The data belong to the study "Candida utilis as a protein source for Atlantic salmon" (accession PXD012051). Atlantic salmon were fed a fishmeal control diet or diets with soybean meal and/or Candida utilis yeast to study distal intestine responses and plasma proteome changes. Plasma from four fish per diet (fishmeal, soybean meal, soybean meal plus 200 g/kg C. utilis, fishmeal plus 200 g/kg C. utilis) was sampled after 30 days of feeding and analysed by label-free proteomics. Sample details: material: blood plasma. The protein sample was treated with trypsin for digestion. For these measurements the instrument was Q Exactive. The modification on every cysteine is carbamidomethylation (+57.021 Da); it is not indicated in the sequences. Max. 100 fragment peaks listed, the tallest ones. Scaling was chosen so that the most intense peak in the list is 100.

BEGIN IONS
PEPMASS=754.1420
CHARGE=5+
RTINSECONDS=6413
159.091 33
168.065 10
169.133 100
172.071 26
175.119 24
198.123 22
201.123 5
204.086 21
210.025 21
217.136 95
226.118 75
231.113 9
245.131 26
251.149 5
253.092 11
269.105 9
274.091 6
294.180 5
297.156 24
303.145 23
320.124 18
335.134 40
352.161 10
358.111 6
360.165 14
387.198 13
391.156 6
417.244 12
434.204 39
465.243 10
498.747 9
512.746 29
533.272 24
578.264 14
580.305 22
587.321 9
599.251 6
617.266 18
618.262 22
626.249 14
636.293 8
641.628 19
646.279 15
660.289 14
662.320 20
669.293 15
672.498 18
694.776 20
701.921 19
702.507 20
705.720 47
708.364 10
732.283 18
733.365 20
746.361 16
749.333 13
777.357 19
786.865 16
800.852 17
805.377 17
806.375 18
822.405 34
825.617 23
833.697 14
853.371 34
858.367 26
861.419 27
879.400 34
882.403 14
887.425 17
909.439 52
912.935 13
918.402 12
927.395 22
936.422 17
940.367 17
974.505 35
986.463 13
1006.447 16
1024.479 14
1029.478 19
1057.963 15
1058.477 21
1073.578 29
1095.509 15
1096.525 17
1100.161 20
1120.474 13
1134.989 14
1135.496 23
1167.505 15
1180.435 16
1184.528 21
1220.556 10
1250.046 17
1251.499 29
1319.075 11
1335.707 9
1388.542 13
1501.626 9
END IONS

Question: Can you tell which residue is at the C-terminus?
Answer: It is phenylalanine (F).

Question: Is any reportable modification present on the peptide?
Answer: No.

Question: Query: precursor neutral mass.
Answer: 3765.674 Da = 5 × (m/z − 1.00728).

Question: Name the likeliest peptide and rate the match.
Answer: IMPQASFDQLHMVSETVHDVLHACCKDEQGHF
P(correct): 0.99
Other contenders: none in contention

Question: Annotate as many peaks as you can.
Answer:
- a_2, 217.136
- int QASF, 434.204
- y_10, 1251.499
- b_2, 245.131
- y_14(2+), 858.367
- int PQA, 297.156
- y_19(2+) isotope, 1135.496
- y_2, 303.145
- y_15(3+), 618.262
- y_20(2+), 1184.528
- y_11(2+), 694.776
- y_5, 617.266
- y_6, 732.283
- y_21(2+), 1250.046
- y_13(2+), 800.852
- y_9, 1180.435
- int PQASFD, 646.279
- y_10(2+), 626.249
- y_19(2+), 1134.989
- y_3, 360.165
- y_21(3+), 833.697
- y_11, 1388.542
- int HDVL, 465.243
- int VHD, 352.161
- y_12, 1501.626
- y_5-18, 599.251